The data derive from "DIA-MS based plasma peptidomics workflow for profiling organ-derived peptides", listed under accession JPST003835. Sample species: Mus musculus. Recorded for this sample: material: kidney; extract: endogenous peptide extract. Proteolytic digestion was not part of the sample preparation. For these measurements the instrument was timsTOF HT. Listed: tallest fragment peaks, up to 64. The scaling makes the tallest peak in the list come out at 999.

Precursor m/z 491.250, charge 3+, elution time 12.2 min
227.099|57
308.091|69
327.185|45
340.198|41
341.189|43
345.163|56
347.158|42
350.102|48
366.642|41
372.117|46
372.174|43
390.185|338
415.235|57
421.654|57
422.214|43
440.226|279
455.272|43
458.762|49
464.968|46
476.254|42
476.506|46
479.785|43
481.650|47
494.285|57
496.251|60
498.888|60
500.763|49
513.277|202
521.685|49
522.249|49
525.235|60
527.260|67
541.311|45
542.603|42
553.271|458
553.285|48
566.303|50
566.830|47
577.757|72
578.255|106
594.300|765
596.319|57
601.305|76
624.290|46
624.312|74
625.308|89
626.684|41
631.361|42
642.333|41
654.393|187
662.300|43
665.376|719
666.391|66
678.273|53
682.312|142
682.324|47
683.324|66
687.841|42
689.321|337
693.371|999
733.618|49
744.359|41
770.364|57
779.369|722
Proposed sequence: REPGPGVPEGPSGVH
Confidence in the match: 0.90
Mods: none
Chemical formula: C63H98N20O21
Share of listed intensity explained: 58%
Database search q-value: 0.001
Protein: Thyroid receptor-interacting protein 6 (Trip6, Q9Z1Y4)
Position in protein: 221-235
Protein's organism: Mus musculus
Stretches of unproven order: R1-G4, P5-G6, P11-H15
Peaks accounted for: 390.185 (y8++) | 422.214 (b4-H2O) | 440.226 (b4) | 496.251 (y5) | 553.271 (y6) | 566.303 (a6) | 594.300 (b6) | 665.376 (a7) | 682.312 (y7) | 693.371 (b7) | 779.369 (y8)